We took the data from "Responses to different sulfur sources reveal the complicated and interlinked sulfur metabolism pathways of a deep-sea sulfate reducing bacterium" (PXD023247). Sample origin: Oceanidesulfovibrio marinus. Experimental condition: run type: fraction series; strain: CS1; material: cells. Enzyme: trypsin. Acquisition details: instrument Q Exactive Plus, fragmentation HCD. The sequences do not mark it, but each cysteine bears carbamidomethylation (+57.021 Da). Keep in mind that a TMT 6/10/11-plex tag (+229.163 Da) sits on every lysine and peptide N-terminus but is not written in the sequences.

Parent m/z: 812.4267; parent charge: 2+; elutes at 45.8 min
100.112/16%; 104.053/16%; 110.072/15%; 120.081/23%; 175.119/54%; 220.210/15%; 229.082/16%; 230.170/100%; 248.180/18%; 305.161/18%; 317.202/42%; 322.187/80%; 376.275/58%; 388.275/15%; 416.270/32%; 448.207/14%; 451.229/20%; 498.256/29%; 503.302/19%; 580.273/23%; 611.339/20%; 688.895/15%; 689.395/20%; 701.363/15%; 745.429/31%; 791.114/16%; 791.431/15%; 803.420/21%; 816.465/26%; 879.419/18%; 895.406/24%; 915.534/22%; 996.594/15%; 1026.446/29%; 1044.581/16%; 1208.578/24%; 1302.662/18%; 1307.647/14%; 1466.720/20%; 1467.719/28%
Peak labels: y1 175.119, y2 322.187, y3 451.229, y4 580.273, y7 879.419, y10 1208.578, y11 1307.647, b1 317.202, b2 416.270, b3 503.302, b5 745.429, b6 816.465, b7 915.534, b8 1044.581, b10 1302.662, y2-NH3 305.161, a2 388.275, p-H2O(2+) 803.420, immonium F 120.081, whole tag 230.170
Putative peptide: SVSLEAVEEEFR
Reliability: confident
Competing matches: nothing close
Mods: only the fixed ones | Molecular formula: C68[13C]4H115N16[15N]O25 | Theoretical neutral mass: 1622.8355 Da | Error: +2.1 ppm | Share of listed intensity explained: 60% | Bonds covered: 10 of 11 | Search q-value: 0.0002 | Neutral mass: 1622.839 Da | Stretches of unproven order: L4-E5